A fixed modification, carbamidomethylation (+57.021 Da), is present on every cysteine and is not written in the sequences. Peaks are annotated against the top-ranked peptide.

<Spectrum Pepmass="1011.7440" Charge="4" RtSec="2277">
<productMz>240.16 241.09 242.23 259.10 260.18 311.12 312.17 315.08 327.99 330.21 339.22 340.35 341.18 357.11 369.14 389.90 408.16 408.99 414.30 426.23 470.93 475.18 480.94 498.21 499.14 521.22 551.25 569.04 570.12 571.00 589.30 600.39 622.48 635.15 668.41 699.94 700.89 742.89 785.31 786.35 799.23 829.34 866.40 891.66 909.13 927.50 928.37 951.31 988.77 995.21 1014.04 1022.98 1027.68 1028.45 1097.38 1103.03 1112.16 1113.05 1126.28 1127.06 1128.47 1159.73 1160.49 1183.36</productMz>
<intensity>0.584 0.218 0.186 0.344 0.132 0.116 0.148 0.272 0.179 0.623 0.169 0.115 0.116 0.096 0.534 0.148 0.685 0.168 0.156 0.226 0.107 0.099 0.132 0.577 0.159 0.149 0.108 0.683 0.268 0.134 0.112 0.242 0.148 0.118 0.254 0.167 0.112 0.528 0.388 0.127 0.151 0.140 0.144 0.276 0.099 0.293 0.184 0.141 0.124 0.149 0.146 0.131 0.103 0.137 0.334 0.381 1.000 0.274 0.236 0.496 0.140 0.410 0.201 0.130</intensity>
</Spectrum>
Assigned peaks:
260.18 y2
600.39 y5
927.50 y16++
1027.68 y18++
1159.73 y31+++
240.16 b2
369.14 b3
498.21 b4
668.41 b6
551.25 b5-H2O
341.18 a3
499.14 b4 isotope
Candidate: (-17.03)-QQEEAVAQDVLQEDQKPAAEPVSQQTQEAREPENIK (confidence 0.90)
Monoisotopic mass: 4042.9356 Da | Matched intensity: 22% | Bond coverage: 9 of 35 | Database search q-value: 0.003 | Taxon: Bacillus subtilis | Residues whose order the peaks leave open: Q1-Q2, A7-A18, A19-E20, P21-E31, P32-N34, I35-K36

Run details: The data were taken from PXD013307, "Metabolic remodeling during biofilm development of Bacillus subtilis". organism=Bacillus subtilis subsp. subtilis NCIB 3610 = ATCC 6051 = DSM 10. Time-resolved study of metabolic remodeling during pellicle biofilm development in Bacillus subtilis, combining metabolomics, transcriptomics and proteomics. Biofilm cells were sampled at time points from 8 to 32 hours of growth; these runs are proteomic analyses of late biofilm time points. Experimental condition: strain: NCIB 3610; material: pellicle biofilm cells; time: 28 h. Peptides were generated by digestion with trypsin. The data were collected using HCD fragmentation. Fragments were measured at unit resolution, so match them within 0.5 m/z.